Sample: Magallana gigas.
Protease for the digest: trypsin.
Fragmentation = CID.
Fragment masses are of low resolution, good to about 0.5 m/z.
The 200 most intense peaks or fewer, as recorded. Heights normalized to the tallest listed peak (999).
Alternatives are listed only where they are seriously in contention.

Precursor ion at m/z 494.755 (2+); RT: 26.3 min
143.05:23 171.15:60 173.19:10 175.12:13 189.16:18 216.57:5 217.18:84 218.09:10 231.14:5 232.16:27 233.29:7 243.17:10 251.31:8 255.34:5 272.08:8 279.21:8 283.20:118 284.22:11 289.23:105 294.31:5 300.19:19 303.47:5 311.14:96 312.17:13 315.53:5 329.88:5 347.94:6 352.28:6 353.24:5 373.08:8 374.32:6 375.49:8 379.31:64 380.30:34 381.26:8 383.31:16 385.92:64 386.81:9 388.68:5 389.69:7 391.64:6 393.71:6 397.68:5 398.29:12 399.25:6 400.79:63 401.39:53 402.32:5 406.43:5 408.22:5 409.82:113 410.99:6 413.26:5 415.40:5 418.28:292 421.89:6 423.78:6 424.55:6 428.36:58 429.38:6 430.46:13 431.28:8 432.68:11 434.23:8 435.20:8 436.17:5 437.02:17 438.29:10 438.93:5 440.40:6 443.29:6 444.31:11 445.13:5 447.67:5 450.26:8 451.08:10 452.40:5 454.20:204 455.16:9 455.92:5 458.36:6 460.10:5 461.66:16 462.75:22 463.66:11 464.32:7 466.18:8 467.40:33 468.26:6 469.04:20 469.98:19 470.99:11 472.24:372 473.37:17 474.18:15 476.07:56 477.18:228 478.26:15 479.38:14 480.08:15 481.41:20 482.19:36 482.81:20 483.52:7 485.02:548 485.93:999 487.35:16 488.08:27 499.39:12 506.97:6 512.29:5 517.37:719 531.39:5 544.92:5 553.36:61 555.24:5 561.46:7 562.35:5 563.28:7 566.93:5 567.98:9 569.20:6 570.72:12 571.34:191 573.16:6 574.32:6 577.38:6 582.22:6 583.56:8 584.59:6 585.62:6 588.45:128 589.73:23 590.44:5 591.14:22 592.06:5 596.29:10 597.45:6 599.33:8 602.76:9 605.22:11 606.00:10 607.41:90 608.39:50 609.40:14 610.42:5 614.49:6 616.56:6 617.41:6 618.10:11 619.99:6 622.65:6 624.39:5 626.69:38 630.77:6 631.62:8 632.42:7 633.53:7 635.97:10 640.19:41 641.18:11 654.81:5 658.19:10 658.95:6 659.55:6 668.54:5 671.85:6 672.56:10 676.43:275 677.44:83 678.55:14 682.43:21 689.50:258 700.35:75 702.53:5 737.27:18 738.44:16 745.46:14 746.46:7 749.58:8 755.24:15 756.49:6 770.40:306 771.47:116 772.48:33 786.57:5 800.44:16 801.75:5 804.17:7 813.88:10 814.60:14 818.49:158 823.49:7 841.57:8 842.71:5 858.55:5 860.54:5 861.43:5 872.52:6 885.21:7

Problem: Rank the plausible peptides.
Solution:
* GIETAVENR (very strong)

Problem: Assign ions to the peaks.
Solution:
mz,ion
485.93,prec-H2O++
517.37,y4
472.24,b5
418.28,y3
689.50,y6
454.20,b5-H2O
571.34,b6
818.49,y7
588.45,y5
283.20,b3-NH3
409.82,y7++
289.23,y2
700.35,b7
553.36,b6-H2O
171.15,b2
143.05,a2
682.43,b7-H2O
473.37,b5 M+1
455.16,b5-H2O M+1

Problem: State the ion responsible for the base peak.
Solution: m/z 485.93 corresponds to prec-H2O++, i.e. the whole peptide after loss of water.